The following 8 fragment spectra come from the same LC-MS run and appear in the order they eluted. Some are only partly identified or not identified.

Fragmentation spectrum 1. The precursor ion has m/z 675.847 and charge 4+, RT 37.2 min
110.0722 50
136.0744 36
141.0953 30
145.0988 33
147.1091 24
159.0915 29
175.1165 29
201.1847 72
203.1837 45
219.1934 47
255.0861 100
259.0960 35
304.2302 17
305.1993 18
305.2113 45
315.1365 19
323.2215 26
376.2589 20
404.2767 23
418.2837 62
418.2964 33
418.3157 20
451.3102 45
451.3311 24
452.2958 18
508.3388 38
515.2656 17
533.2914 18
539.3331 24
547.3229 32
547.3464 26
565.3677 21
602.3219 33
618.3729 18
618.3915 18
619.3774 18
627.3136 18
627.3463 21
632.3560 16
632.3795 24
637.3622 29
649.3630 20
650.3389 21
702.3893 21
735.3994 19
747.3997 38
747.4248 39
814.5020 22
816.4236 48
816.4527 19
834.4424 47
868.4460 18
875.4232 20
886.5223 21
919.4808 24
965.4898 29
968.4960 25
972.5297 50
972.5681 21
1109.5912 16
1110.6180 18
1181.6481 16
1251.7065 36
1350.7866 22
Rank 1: [iTRAQ8plex]-IEAESMAENAVAAHSALVAQVER
Probability correct: 0.90
Chemical formula: C107[13C]7H190N33[15N]O39S | Intensity explained: 26% | Residues whose order the peaks leave open: A7-A13, S15-V18, A19-E22
Fragment annotation:
110.0722 50 <immonium H>
136.0744 36 <?>
141.0953 30 <?>
145.0988 33 <?>
147.1091 24 <?>
159.0915 29 <?>
175.1165 29 <y1+>
201.1847 72 <?>
203.1837 45 <?>
219.1934 47 <?>
255.0861 100 <?>
259.0960 35 <?>
304.2302 17 <?>
305.1993 18 <?>
305.2113 45 <tag ion>
315.1365 19 <?>
323.2215 26 <?>
376.2589 20 <?>
404.2767 23 <?>
418.2837 62 <?>
418.2964 33 <b1+>
418.3157 20 <?>
451.3102 45 <?>
451.3311 24 <?>
452.2958 18 <?>
508.3388 38 <?>
515.2656 17 <?>
533.2914 18 <?>
539.3331 24 <?>
547.3229 32 <?>
547.3464 26 <b2+>
565.3677 21 <?>
602.3219 33 <y5+>
618.3729 18 <b3+>
618.3915 18 <?>
619.3774 18 <?>
627.3136 18 <?>
627.3463 21 <?>
632.3560 16 <?>
632.3795 24 <?>
637.3622 29 <?>
649.3630 20 <?>
650.3389 21 <?>
702.3893 21 <y14-H2O++>
735.3994 19 <?>
747.3997 38 <?>
747.4248 39 <b4+>
814.5020 22 <?>
816.4236 48 <?>
816.4527 19 <b5-H2O+>
834.4424 47 <b5+>
868.4460 18 <y17++>
875.4232 20 <?>
886.5223 21 <?>
919.4808 24 <?>
965.4898 29 <b6+>
968.4960 25 <y19-H2O++>
972.5297 50 <y9+>
972.5681 21 <?>
1109.5912 16 <y10+>
1110.6180 18 <?>
1181.6481 16 <?>
1251.7065 36 <?>
1350.7866 22 <?>

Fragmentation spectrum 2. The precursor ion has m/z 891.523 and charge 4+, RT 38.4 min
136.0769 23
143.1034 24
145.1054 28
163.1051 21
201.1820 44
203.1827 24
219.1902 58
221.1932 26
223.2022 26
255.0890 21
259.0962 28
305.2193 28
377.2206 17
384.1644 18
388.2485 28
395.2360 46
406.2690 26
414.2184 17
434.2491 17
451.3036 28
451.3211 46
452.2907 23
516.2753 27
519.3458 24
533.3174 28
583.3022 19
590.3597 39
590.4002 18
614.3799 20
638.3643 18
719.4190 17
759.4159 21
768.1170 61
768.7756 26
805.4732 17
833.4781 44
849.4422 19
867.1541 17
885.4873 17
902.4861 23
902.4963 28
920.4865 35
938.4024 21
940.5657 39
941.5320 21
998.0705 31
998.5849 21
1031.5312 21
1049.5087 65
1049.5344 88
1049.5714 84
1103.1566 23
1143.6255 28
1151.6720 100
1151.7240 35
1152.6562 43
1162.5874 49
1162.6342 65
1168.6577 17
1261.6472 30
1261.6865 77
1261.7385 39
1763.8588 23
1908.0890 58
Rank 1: [iTRAQ8plex]-TLAENSELVPPLSPGQEIIRPIENPIK[iTRAQ8plex]
Probability correct: 0.90
Chemical formula: C146[13C]14H268N40[15N]2O48 | Intensity explained: 36% | Residues whose order the peaks leave open: T1-L2, A3-E4, P11-L12, P14-E23, N24-I26
Fragment annotation:
136.0769 23 <?>
143.1034 24 <?>
145.1054 28 <?>
163.1051 21 <?>
201.1820 44 <?>
203.1827 24 <?>
219.1902 58 <?>
221.1932 26 <?>
223.2022 26 <?>
255.0890 21 <?>
259.0962 28 <?>
305.2193 28 <?>
377.2206 17 <?>
384.1644 18 <?>
388.2485 28 <y4++>
395.2360 46 <?>
406.2690 26 <?>
414.2184 17 <?>
434.2491 17 <?>
451.3036 28 <?>
451.3211 46 <y1+>
452.2907 23 <?>
516.2753 27 <?>
519.3458 24 <b2+>
533.3174 28 <?>
583.3022 19 <?>
590.3597 39 <?>
590.4002 18 <?>
614.3799 20 <?>
638.3643 18 <?>
719.4190 17 <b4+>
759.4159 21 <?>
768.1170 61 <y18+++>
768.7756 26 <?>
805.4732 17 <a5+>
833.4781 44 <b5+>
849.4422 19 <?>
867.1541 17 <?>
885.4873 17 <?>
902.4861 23 <b6-H2O+>
902.4963 28 <?>
920.4865 35 <b6+>
938.4024 21 <?>
940.5657 39 <?>
941.5320 21 <?>
998.0705 31 <y15++>
998.5849 21 <?>
1031.5312 21 <b7-H2O+>
1049.5087 65 <?>
1049.5344 88 <b7+>
1049.5714 84 <?>
1103.1566 23 <y17++>
1143.6255 28 <?>
1151.6720 100 <y18++>
1151.7240 35 <?>
1152.6562 43 <?>
1162.5874 49 <?>
1162.6342 65 <b8+>
1168.6577 17 <?>
1261.6472 30 <?>
1261.6865 77 <b9+>
1261.7385 39 <?>
1763.8588 23 <?>
1908.0890 58 <y14+>

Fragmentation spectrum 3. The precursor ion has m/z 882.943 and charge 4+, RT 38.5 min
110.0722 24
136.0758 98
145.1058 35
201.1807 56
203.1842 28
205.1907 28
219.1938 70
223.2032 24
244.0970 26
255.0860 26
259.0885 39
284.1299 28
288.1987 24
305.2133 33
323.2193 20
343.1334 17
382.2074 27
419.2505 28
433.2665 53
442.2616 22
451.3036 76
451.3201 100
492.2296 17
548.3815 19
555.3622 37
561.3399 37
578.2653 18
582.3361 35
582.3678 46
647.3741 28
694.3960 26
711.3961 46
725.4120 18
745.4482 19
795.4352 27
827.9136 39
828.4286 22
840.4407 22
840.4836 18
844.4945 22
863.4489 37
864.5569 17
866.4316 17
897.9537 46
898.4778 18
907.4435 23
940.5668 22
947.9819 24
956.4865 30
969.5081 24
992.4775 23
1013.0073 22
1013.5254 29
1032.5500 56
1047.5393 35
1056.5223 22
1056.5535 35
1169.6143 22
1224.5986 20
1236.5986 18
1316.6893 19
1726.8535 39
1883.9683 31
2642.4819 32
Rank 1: [iTRAQ8plex]-QQYAFNIFSHNASVLSNGYNEEEMK[iTRAQ8plex]
Probability correct: 0.99
Chemical formula: C142[13C]14H234N40[15N]2O49S | Intensity explained: 38% | Residues whose order the peaks leave open: Y3-A4, F5-N6, S9-N11, S13-V14, L15-E21
Fragment annotation:
110.0722 24 <immonium H>
136.0758 98 <immonium Y>
145.1058 35 <?>
201.1807 56 <?>
203.1842 28 <?>
205.1907 28 <?>
219.1938 70 <?>
223.2032 24 <?>
244.0970 26 <?>
255.0860 26 <?>
259.0885 39 <?>
284.1299 28 <?>
288.1987 24 <?>
305.2133 33 <tag ion>
323.2193 20 <?>
343.1334 17 <?>
382.2074 27 <?>
419.2505 28 <?>
433.2665 53 <b1+>
442.2616 22 <?>
451.3036 76 <?>
451.3201 100 <y1+>
492.2296 17 <?>
548.3815 19 <?>
555.3622 37 <?>
561.3399 37 <b2+>
578.2653 18 <?>
582.3361 35 <?>
582.3678 46 <y2+>
647.3741 28 <?>
694.3960 26 <?>
711.3961 46 <y3+>
725.4120 18 <?>
745.4482 19 <?>
795.4352 27 <b4+>
827.9136 39 <b11++>
828.4286 22 <?>
840.4407 22 <y4+>
840.4836 18 <?>
844.4945 22 <?>
863.4489 37 <b12++>
864.5569 17 <?>
866.4316 17 <?>
897.9537 46 <b13-H2O++>
898.4778 18 <?>
907.4435 23 <?>
940.5668 22 <?>
947.9819 24 <b14-NH3++>
956.4865 30 <b14++>
969.5081 24 <?>
992.4775 23 <?>
1013.0073 22 <?>
1013.5254 29 <?>
1032.5500 56 <?>
1047.5393 35 <b16-H2O++>
1056.5223 22 <?>
1056.5535 35 <b6+>
1169.6143 22 <b7+>
1224.5986 20 <?>
1236.5986 18 <?>
1316.6893 19 <b8+>
1726.8535 39 <?>
1883.9683 31 <?>
2642.4819 32 <?>

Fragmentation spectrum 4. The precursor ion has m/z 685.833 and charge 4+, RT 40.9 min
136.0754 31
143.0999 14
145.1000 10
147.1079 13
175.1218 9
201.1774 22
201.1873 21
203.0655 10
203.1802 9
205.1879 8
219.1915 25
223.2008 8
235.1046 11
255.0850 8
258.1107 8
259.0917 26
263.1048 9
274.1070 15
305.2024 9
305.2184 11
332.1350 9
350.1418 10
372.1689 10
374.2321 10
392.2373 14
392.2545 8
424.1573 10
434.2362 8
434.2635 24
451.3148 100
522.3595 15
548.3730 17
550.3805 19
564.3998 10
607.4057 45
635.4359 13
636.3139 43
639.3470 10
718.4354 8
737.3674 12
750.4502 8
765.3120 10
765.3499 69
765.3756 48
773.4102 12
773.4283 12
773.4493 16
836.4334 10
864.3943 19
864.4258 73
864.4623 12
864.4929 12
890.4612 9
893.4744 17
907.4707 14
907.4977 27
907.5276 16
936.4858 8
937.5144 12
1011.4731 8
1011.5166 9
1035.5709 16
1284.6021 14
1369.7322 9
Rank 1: [iTRAQ8plex]-SEDEVFSDAVADFSDSQGVK[iTRAQ8plex]
Probability correct: 0.90
Chemical formula: C104[13C]14H182N28[15N]2O44 | Intensity explained: 36% | Residues whose order the peaks leave open: E2-D3, S7-A9, V10-S14, D15-Q17
Fragment annotation:
136.0754 31 <?>
143.0999 14 <?>
145.1000 10 <?>
147.1079 13 <?>
175.1218 9 <?>
201.1774 22 <?>
201.1873 21 <?>
203.0655 10 <?>
203.1802 9 <?>
205.1879 8 <?>
219.1915 25 <?>
223.2008 8 <?>
235.1046 11 <?>
255.0850 8 <?>
258.1107 8 <?>
259.0917 26 <?>
263.1048 9 <?>
274.1070 15 <?>
305.2024 9 <?>
305.2184 11 <?>
332.1350 9 <?>
350.1418 10 <?>
372.1689 10 <?>
374.2321 10 <?>
392.2373 14 <b1+>
392.2545 8 <?>
424.1573 10 <?>
434.2362 8 <?>
434.2635 24 <?>
451.3148 100 <y1+>
522.3595 15 <?>
548.3730 17 <?>
550.3805 19 <y2+>
564.3998 10 <?>
607.4057 45 <y3+>
635.4359 13 <?>
636.3139 43 <b3+>
639.3470 10 <?>
718.4354 8 <y4-NH3+>
737.3674 12 <?>
750.4502 8 <?>
765.3120 10 <?>
765.3499 69 <b4+>
765.3756 48 <?>
773.4102 12 <?>
773.4283 12 <?>
773.4493 16 <?>
836.4334 10 <?>
864.3943 19 <?>
864.4258 73 <b5+>
864.4623 12 <?>
864.4929 12 <?>
890.4612 9 <?>
893.4744 17 <?>
907.4707 14 <?>
907.4977 27 <?>
907.5276 16 <?>
936.4858 8 <?>
937.5144 12 <y6+>
1011.4731 8 <b6+>
1011.5166 9 <?>
1035.5709 16 <?>
1284.6021 14 <b9+>
1369.7322 9 <?>

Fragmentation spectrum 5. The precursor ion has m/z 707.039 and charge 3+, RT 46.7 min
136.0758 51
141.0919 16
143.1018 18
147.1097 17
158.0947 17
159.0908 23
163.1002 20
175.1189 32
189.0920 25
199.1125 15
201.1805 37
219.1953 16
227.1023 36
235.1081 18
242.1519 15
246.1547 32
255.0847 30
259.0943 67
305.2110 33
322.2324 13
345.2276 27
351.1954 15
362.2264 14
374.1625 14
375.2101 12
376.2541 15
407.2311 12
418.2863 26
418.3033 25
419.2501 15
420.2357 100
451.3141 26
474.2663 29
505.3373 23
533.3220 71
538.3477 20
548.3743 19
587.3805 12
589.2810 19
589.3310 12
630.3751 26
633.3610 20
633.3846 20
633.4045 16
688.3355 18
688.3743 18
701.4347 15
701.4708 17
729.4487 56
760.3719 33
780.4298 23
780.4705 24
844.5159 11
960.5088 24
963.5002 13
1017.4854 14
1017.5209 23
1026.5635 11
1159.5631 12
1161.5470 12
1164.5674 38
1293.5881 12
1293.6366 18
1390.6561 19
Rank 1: [iTRAQ8plex]-DLPVPEFGSLQAWEAR
Probability correct: 0.99
Chemical formula: C90[13C]7H147N24[15N]O28 | Intensity explained: 37% | Residues whose order the peaks leave open: S9-L10, Q11-E14
Fragment annotation:
136.0758 51 <?>
141.0919 16 <?>
143.1018 18 <?>
147.1097 17 <?>
158.0947 17 <y1-NH3+>
159.0908 23 <immonium W>
163.1002 20 <?>
175.1189 32 <y1+>
189.0920 25 <?>
199.1125 15 <?>
201.1805 37 <?>
219.1953 16 <?>
227.1023 36 <?>
235.1081 18 <?>
242.1519 15 <?>
246.1547 32 <y2+>
255.0847 30 <?>
259.0943 67 <?>
305.2110 33 <tag ion>
322.2324 13 <?>
345.2276 27 <?>
351.1954 15 <?>
362.2264 14 <?>
374.1625 14 <?>
375.2101 12 <?>
376.2541 15 <?>
407.2311 12 <?>
418.2863 26 <?>
418.3033 25 <?>
419.2501 15 <?>
420.2357 100 <b1+>
451.3141 26 <?>
474.2663 29 <?>
505.3373 23 <a2+>
533.3220 71 <b2+>
538.3477 20 <?>
548.3743 19 <?>
587.3805 12 <?>
589.2810 19 <?>
589.3310 12 <?>
630.3751 26 <b3+>
633.3610 20 <?>
633.3846 20 <?>
633.4045 16 <?>
688.3355 18 <?>
688.3743 18 <?>
701.4347 15 <?>
701.4708 17 <?>
729.4487 56 <b4+>
760.3719 33 <y6+>
780.4298 23 <?>
780.4705 24 <?>
844.5159 11 <?>
960.5088 24 <y8+>
963.5002 13 <?>
1017.4854 14 <?>
1017.5209 23 <y9+>
1026.5635 11 <?>
1159.5631 12 <?>
1161.5470 12 <?>
1164.5674 38 <y10+>
1293.5881 12 <?>
1293.6366 18 <y11+>
1390.6561 19 <y12+>

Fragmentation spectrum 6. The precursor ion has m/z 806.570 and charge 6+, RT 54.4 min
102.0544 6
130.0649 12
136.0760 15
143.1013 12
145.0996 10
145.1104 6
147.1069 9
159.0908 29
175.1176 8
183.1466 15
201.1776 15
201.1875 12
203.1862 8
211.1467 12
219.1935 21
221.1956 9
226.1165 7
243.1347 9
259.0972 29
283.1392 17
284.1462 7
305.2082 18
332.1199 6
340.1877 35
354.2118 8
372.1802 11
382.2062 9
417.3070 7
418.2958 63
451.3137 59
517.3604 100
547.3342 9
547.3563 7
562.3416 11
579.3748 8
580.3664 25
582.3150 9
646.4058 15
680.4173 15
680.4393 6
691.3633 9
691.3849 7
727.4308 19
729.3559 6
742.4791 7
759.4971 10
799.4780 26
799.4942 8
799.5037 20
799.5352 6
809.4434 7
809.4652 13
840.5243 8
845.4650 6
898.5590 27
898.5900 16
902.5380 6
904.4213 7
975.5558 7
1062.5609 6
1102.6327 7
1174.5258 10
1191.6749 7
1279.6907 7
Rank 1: [iTRAQ8plex]-IVPQGVPLEIEFSDENPLEC[Carbamidomethyl]ASSSQWM[Oxidation]VYGDNIETQK[iTRAQ8plex]
Probability correct: 0.90
Chemical formula: C198[13C]14H329N51[15N]2O71S2 | Intensity explained: 46% | Residues whose order the peaks leave open: P3-Q4, P7-I33
Fragment annotation:
102.0544 6 <immonium E>
130.0649 12 <?>
136.0760 15 <immonium Y>
143.1013 12 <?>
145.0996 10 <?>
145.1104 6 <?>
147.1069 9 <?>
159.0908 29 <immonium W>
175.1176 8 <?>
183.1466 15 <?>
201.1776 15 <?>
201.1875 12 <?>
203.1862 8 <?>
211.1467 12 <?>
219.1935 21 <?>
221.1956 9 <?>
226.1165 7 <?>
243.1347 9 <?>
259.0972 29 <?>
283.1392 17 <int(PQG)>
284.1462 7 <?>
305.2082 18 <?>
332.1199 6 <?>
340.1877 35 <int(PLE)>
354.2118 8 <?>
372.1802 11 <?>
382.2062 9 <int(VPQG)>
417.3070 7 <?>
418.2958 63 <b1+>
451.3137 59 <y1+>
517.3604 100 <b2+>
547.3342 9 <?>
547.3563 7 <?>
562.3416 11 <y2-NH3+>
579.3748 8 <y2+>
580.3664 25 <?>
582.3150 9 <int(PLEIE)>
646.4058 15 <?>
680.4173 15 <y3+>
680.4393 6 <?>
691.3633 9 <?>
691.3849 7 <?>
727.4308 19 <?>
729.3559 6 <?>
742.4791 7 <b4+>
759.4971 10 <?>
799.4780 26 <?>
799.4942 8 <b5+>
799.5037 20 <?>
799.5352 6 <?>
809.4434 7 <?>
809.4652 13 <y4+>
840.5243 8 <?>
845.4650 6 <?>
898.5590 27 <b6+>
898.5900 16 <?>
902.5380 6 <?>
904.4213 7 <?>
975.5558 7 <?>
1062.5609 6 <?>
1102.6327 7 <?>
1174.5258 10 <?>
1191.6749 7 <?>
1279.6907 7 <?>

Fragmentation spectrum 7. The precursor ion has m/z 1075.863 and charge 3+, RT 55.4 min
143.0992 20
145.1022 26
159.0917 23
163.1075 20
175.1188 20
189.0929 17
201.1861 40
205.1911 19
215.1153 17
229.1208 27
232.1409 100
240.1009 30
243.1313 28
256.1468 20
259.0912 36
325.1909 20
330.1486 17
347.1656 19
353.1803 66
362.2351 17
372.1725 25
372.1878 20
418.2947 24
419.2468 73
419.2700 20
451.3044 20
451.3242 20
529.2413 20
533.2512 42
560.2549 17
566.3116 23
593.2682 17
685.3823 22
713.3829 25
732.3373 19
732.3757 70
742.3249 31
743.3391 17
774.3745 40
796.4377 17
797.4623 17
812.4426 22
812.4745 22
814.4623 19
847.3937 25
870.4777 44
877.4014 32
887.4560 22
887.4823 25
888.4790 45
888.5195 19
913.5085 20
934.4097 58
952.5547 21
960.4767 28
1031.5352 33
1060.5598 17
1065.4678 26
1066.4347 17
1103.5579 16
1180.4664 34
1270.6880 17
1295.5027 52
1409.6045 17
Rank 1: [iTRAQ8plex]-GFGFVTM[Oxidation]SSETDMNDAIAALDGQSLDGR
Probability correct: 0.85
Close rivals: [iTRAQ8plex]-GFGFVTMSSETDM[Oxidation]NDAIAALDGQSLDGR (prob. 0.05)
These differ only in where the modification sits.
Chemical formula: C128[13C]7H213N36[15N]O50S2 | Intensity explained: 21% | Residues whose order the peaks leave open: F2-F4, S8-A19, G22-L25
Fragment annotation under the best match:
143.0992 20 <?>
145.1022 26 <?>
159.0917 23 <?>
163.1075 20 <?>
175.1188 20 <y1+>
189.0929 17 <?>
201.1861 40 <?>
205.1911 19 <?>
215.1153 17 <y2-NH3+>
229.1208 27 <?>
232.1409 100 <y2+>
240.1009 30 <?>
243.1313 28 <?>
256.1468 20 <?>
259.0912 36 <?>
325.1909 20 <?>
330.1486 17 <?>
347.1656 19 <y3+>
353.1803 66 <?>
362.2351 17 <b1+>
372.1725 25 <?>
372.1878 20 <?>
418.2947 24 <?>
419.2468 73 <?>
419.2700 20 <?>
451.3044 20 <?>
451.3242 20 <?>
529.2413 20 <?>
533.2512 42 <?>
560.2549 17 <?>
566.3116 23 <?>
593.2682 17 <?>
685.3823 22 <?>
713.3829 25 <b4+>
732.3373 19 <?>
732.3757 70 <y7+>
742.3249 31 <?>
743.3391 17 <?>
774.3745 40 <?>
796.4377 17 <?>
797.4623 17 <?>
812.4426 22 <?>
812.4745 22 <b5+>
814.4623 19 <?>
847.3937 25 <y8+>
870.4777 44 <?>
877.4014 32 <?>
887.4560 22 <?>
887.4823 25 <?>
888.4790 45 <?>
888.5195 19 <?>
913.5085 20 <b6+>
934.4097 58 <?>
952.5547 21 <?>
960.4767 28 <y9+>
1031.5352 33 <?>
1060.5598 17 <b7+>
1065.4678 26 <?>
1066.4347 17 <?>
1103.5579 16 <?>
1180.4664 34 <?>
1270.6880 17 <?>
1295.5027 52 <?>
1409.6045 17 <?>

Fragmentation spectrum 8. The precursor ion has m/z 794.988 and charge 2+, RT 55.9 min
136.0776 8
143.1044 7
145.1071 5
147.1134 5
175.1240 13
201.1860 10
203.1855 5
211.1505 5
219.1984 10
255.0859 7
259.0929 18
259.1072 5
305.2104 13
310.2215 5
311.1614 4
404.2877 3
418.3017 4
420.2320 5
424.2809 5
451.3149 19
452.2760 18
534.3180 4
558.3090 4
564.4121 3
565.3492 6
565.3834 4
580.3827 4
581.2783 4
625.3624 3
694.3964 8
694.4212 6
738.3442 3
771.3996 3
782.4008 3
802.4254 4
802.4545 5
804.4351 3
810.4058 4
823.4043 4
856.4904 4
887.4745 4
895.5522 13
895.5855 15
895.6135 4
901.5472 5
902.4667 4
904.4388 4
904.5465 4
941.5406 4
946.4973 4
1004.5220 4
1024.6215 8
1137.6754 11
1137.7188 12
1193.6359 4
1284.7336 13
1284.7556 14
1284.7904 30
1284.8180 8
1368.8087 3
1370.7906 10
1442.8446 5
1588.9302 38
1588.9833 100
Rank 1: [iTRAQ8plex]-FLEPLVINALR
Probability correct: 0.45
Close rivals: [iTRAQ8plex]-FLEPLVLNALR (prob. 0.45)
Mass alone cannot separate the I and L versions.
Fragment annotation under the best match:
136.0776 8 <?>
143.1044 7 <?>
145.1071 5 <?>
147.1134 5 <?>
175.1240 13 <?>
201.1860 10 <?>
203.1855 5 <?>
211.1505 5 <?>
219.1984 10 <?>
255.0859 7 <?>
259.0929 18 <?>
259.1072 5 <?>
305.2104 13 <?>
310.2215 5 <?>
311.1614 4 <?>
404.2877 3 <?>
418.3017 4 <?>
420.2320 5 <?>
424.2809 5 <a1+>
451.3149 19 <?>
452.2760 18 <b1+>
534.3180 4 <?>
558.3090 4 <?>
564.4121 3 <?>
565.3492 6 <?>
565.3834 4 <?>
580.3827 4 <?>
581.2783 4 <?>
625.3624 3 <?>
694.3964 8 <b3+>
694.4212 6 <?>
738.3442 3 <?>
771.3996 3 <?>
782.4008 3 <?>
802.4254 4 <?>
802.4545 5 <?>
804.4351 3 <?>
810.4058 4 <?>
823.4043 4 <?>
856.4904 4 <?>
887.4745 4 <?>
895.5522 13 <?>
895.5855 15 <y8+>
895.6135 4 <?>
901.5472 5 <?>
902.4667 4 <?>
904.4388 4 <?>
904.5465 4 <b5+>
941.5406 4 <?>
946.4973 4 <?>
1004.5220 4 <?>
1024.6215 8 <y9+>
1137.6754 11 <?>
1137.7188 12 <y10+>
1193.6359 4 <?>
1284.7336 13 <?>
1284.7556 14 <b9-NH3+>
1284.7904 30 <?>
1284.8180 8 <?>
1368.8087 3 <?>
1370.7906 10 <?>
1442.8446 5 <?>
1588.9302 38 <?>
1588.9833 100 <p+>

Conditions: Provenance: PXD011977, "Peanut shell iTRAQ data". The origin of the sample is Arachis hypogaea. Conditions of this sample: run type: fraction series; material: shell; extract: high-pH reversed-phase peptide fraction; itraq channels: mixed treatment conditions. Digestion was done with trypsin. MS instrument: TripleTOF 5600.